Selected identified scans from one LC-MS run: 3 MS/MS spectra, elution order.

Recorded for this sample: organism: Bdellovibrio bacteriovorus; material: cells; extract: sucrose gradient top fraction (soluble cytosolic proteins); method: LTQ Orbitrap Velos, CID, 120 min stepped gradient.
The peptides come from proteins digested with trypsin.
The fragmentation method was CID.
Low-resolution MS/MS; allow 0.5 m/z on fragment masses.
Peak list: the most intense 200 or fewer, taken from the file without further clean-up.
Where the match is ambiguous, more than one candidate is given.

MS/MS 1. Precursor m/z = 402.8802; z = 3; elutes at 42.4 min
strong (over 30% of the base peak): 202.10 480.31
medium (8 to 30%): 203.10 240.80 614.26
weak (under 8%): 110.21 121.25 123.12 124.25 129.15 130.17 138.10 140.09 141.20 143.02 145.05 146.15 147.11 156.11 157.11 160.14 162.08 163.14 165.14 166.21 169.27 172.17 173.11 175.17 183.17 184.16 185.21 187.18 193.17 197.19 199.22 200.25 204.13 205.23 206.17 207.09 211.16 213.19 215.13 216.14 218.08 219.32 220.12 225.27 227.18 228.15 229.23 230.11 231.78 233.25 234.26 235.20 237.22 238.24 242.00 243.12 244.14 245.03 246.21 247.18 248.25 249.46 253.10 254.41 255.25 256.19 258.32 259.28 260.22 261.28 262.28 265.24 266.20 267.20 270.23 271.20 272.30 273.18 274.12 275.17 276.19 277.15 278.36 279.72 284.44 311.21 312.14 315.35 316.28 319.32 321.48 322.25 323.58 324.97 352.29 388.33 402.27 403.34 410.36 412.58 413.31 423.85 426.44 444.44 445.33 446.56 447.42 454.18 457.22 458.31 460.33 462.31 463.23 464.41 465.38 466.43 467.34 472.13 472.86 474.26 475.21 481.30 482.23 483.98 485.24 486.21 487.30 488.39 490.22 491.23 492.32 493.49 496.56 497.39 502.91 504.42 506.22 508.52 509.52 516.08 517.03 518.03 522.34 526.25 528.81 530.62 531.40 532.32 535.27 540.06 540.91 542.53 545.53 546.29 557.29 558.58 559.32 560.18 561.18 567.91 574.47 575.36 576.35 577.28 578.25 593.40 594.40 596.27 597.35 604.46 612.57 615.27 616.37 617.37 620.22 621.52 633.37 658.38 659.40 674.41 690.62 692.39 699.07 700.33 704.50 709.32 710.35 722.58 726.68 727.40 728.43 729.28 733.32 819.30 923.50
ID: HYSPEIPVHK - 90%
Chemical formula: C56H83N15O15; Calculated monoisotopic mass: 1205.6193 Da; Share of listed intensity explained: 33%; Order taken from the database: H1-E5, P7-K10
Peak labels: 240.80 [y4++], 480.31 [y4], 481.30 [y4 13C], 593.40 [y5], 594.40 [y5 13C], 614.26 [b5], 615.27 [b5 13C], 727.40 [b6], 728.43 [b6 13C]

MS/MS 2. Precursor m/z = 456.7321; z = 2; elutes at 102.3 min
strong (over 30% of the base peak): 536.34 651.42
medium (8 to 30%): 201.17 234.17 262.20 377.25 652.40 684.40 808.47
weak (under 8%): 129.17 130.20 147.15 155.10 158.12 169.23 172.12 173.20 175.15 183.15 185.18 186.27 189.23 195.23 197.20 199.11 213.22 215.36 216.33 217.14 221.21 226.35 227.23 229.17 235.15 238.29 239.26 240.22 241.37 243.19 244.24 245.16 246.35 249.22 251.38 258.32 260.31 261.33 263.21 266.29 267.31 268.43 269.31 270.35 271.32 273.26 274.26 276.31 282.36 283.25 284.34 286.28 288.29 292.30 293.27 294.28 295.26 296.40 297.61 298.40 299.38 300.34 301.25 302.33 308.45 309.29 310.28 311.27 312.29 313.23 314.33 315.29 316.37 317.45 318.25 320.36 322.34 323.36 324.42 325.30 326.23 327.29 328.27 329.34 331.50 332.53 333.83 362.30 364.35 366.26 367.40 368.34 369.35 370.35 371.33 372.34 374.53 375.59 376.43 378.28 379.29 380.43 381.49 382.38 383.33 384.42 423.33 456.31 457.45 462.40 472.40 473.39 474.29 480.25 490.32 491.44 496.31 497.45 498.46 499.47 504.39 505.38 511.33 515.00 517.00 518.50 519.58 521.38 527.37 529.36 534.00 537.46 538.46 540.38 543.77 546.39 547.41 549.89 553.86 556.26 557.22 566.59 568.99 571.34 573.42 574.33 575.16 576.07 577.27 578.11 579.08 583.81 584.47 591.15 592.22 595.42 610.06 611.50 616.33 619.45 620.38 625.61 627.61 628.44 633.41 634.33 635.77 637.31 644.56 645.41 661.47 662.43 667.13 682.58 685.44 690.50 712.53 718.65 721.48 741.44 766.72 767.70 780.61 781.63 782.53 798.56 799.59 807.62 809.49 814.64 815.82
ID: NFDITFR - 99%
Chemical formula: C42H61N11O12; Calculated monoisotopic mass: 911.4501 Da; Share of listed intensity explained: 50%; Order taken from the database: none
Peak labels: 175.15 [y1], 234.17 [a2], 245.16 [b2-NH3], 262.20 [b2], 322.34 [y2], 377.25 [b3], 378.28 [b3 13C], 490.32 [b4], 491.44 [b4 13C], 536.34 [y4], 537.46 [y4 13C], 574.33 [b5-NH3], 633.41 [y5-H2O], 634.33 [y5-H2O 13C], 651.42 [y5], 652.40 [y5 13C], 798.56 [y6], 799.59 [y6 13C]

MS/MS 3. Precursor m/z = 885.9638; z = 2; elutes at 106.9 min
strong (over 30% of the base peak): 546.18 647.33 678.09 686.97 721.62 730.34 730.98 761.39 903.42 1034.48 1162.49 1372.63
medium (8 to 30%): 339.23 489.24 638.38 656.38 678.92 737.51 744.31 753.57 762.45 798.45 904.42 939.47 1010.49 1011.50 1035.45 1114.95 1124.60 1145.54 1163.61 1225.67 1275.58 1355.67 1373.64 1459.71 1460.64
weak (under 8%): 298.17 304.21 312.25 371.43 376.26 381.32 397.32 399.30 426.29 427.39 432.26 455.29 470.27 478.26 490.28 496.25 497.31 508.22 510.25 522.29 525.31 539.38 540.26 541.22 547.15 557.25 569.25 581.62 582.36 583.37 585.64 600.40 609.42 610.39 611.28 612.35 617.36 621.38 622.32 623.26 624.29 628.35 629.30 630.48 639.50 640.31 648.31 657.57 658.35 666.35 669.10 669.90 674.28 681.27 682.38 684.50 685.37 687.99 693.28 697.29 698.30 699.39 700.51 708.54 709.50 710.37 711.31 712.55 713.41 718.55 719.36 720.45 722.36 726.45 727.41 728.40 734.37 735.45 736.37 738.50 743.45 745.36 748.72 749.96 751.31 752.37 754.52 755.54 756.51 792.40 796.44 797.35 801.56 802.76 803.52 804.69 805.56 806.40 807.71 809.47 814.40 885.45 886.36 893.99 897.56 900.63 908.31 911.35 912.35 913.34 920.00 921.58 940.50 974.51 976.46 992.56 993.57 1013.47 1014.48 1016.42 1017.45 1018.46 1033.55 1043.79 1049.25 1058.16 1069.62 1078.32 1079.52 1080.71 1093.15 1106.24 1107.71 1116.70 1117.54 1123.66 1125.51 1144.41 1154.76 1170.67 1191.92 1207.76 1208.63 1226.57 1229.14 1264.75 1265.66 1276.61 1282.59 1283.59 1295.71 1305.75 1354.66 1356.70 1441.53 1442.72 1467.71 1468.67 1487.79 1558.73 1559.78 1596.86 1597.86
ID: VIVSPLQMAANTGGQER - 99%
Chemical formula: C74H127N23O25S; Calculated monoisotopic mass: 1769.9094 Da; Share of listed intensity explained: 61%; Order taken from the database: V1-I2
Peak labels: 304.21 [y2], 312.25 [b3], 381.32 [b4-H2O], 399.30 [b4], 432.26 [y3], 478.26 [b5-H2O], 489.24 [y4], 490.28 [y4 13C], 496.25 [b5], 546.18 [y5], 547.15 [y5 13C], 609.42 [b6], 638.38 [y12++], 647.33 [y6], 648.31 [y6 13C], 686.97 [y13++], 709.50 [a7], 730.34 [y14++], 737.51 [b7], 738.50 [b7 13C], 744.31 [y7-NH3], 745.36 [y7-NH3 13C], 761.39 [y7], 762.45 [y7 13C], 814.40 [y8-H2O], 903.42 [y9], 904.42 [y9 13C], 939.47 [b9], 940.50 [b9 13C], 992.56 [b10-H2O], 993.57 [b10-NH3], 1010.49 [b10], 1011.50 [b10 13C], 1016.42 [y10-H2O], 1017.45 [y10-NH3], 1018.46 [y10-NH3 13C], 1034.48 [y10], 1035.45 [y10 13C], 1124.60 [b11], 1125.51 [b11 13C], 1145.54 [y11-NH3], 1162.49 [y11], 1163.61 [y11 13C], 1225.67 [b12], 1226.57 [b12 13C], 1275.58 [y12], 1276.61 [y12 13C], 1282.59 [b13], 1283.59 [b13 13C], 1354.66 [y13-H2O], 1355.67 [y13-NH3], 1356.70 [y13-NH3 13C], 1372.63 [y13], 1373.64 [y13 13C], 1459.71 [y14], 1460.64 [y14 13C], 1467.71 [b15], 1468.67 [b15 13C], 1558.73 [y15], 1559.78 [y15 13C], 1596.86 [b16], 1597.86 [b16 13C]